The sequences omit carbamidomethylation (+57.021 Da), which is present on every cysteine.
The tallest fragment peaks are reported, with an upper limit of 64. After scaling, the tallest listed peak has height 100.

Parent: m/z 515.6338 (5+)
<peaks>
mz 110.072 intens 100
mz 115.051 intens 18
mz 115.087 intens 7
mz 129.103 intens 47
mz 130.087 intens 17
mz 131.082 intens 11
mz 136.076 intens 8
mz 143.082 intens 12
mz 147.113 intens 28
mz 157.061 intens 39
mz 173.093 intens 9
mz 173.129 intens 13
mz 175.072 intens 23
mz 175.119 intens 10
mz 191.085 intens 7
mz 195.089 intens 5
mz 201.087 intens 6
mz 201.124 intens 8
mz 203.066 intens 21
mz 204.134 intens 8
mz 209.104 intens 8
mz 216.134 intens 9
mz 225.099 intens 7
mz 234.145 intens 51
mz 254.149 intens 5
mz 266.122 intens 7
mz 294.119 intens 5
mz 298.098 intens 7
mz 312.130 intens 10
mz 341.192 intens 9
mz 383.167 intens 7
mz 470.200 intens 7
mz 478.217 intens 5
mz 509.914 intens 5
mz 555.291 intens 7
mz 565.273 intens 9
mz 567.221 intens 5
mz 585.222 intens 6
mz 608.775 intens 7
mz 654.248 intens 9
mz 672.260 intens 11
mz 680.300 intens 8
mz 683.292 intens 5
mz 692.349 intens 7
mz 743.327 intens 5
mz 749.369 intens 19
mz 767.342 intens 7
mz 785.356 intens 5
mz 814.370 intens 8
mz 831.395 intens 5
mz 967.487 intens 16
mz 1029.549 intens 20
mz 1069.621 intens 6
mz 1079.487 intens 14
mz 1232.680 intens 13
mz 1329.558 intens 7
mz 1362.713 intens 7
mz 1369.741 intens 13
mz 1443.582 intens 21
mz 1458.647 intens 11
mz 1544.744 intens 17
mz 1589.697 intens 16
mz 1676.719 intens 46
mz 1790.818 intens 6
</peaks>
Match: SDSSHASIISMNQHHQAHQEDSK
Reliability: 0.99
PTMs: none | Monoisotopic mass: 2573.1313 Da | Error: +0.5 ppm | Explained intensity: 57% | Bonds covered: 13 of 22
Peaks accounted for:
| m/z | ion |
|---|---|
| 147.11 | y1 |
| 234.15 | y2 |
| 478.22 | y4 |
| 743.33 | y6 |
| 814.37 | y7 |
| 1079.49 | y9 |
| 608.78 | y10++ |
| 1458.65 | y12 |
| 1589.70 | y13 |
| 1676.72 | y14 |
| 203.07 | b2 |
| 585.22 | b6 |
| 672.26 | b7 |
| 129.10 | y1-H2O |
| 130.09 | y1-NH3 |
| 216.13 | y2-H2O |
| 567.22 | b6-H2O |
| 654.25 | b7-H2O |
| 175.07 | a2 |
| 173.13 | internal SI-CO |
| 201.12 | internal SI |
| 209.10 | internal HA |
| 225.10 | internal SH |
| 294.12 | internal SSH-H2O |
| 312.13 | internal SSH |
| 383.17 | internal SSHA |
| 110.07 | imm. H |

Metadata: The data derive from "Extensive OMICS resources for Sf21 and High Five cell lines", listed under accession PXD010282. Species in the dataset: Spodoptera frugiperda and Trichoplusia ni. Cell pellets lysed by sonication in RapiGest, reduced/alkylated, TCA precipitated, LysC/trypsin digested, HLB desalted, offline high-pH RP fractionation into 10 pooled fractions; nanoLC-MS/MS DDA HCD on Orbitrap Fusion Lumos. Sample details: strain: Sf21; material: cells; extract: tryptic peptides, high pH reversed-phase prefractionated; method: MaxQuant Andromeda peak list, HCD FTMS. Protein digestion was performed with trypsin. The peak lists were processed by MaxQuant, which moves fragments of known charge to their 1+ m/z.